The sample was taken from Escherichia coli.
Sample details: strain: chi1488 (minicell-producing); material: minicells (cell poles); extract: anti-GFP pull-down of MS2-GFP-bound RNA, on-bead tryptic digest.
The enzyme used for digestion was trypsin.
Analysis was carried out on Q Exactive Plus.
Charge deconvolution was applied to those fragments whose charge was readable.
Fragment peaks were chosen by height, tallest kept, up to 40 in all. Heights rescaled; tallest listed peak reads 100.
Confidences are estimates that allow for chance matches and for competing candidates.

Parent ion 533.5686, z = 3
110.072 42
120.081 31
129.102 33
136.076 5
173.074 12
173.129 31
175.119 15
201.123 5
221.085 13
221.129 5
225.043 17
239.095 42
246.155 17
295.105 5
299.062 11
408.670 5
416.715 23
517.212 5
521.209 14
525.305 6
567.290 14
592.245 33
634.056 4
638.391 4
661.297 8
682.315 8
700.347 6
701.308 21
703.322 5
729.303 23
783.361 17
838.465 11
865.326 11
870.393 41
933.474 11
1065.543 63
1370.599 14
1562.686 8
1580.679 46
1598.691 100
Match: M[Oxidation]VYE[Dehydrated]AHSTDYQTR, strong, 85%
PTMs: oxidation on M1 and dehydration on E4; Chemical formula: C68H99N19O24S; Theoretical neutral mass: 1597.6831 Da; Intensity explained: 43%; Backbone bonds with an ion: 7 of 12; From protein: D-tagatose-1,6-bisphosphate aldolase subunit GatZ (gatZ, Q8X7H4); Position in protein: 252-264; Measured neutral mass: 1597.684 Da; Order not fixed by the main ion series: M1-E4, Y10-T12
Identified fragments:
110.072 42 immonium H
120.081 31 ?
129.102 33 ?
136.076 5 immonium Y
173.074 12 ?
173.129 31 ?
175.119 15 y1
201.123 5 ?
221.085 13 ?
221.129 5 ?
225.043 17 ?
239.095 42 ?
246.155 17 ?
295.105 5 ?
299.062 11 ?
408.670 5 b7(2+)
416.715 23 ?
517.212 5 ?
521.209 14 b4
525.305 6 ?
567.290 14 y4
592.245 33 b5
634.056 4 ?
638.391 4 ?
661.297 8 ?
682.315 8 y5
700.347 6 ?
701.308 21 a6
703.322 5 ?
729.303 23 b6
783.361 17 y6
838.465 11 ?
865.326 11 ?
870.393 41 y7
933.474 11 ?
1065.543 63 ?
1370.599 14 ?
1562.686 8 ?
1580.679 46 ?
1598.691 100 precursor